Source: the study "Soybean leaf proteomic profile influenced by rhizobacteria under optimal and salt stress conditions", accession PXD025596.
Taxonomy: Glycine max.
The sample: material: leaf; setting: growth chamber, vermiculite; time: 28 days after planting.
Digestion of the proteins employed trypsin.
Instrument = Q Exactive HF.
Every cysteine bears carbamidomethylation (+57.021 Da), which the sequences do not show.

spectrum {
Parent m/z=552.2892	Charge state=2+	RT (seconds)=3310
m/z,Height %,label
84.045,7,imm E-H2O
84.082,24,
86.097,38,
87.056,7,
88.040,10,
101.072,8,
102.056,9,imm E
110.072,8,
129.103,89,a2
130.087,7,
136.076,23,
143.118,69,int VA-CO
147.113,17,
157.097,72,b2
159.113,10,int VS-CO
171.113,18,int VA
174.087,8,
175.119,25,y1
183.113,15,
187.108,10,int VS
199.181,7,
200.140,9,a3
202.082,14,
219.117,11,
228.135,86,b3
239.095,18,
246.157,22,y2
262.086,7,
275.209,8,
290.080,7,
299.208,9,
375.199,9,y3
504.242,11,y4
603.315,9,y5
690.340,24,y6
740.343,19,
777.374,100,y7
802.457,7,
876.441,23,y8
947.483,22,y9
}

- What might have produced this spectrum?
  #1 GVAVSSVEEAR	firm

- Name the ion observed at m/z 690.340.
  mz=690.340; ion=y6; description=the last 6 residues (SVEEAR), charge 1+

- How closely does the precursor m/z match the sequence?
  The calculated m/z comes out at 552.2882, for an error of +1.8 ppm.

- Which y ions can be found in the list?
  y1, y2, y3, y4, y5, y6, y7, y8 and y9.

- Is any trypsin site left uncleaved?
  None present.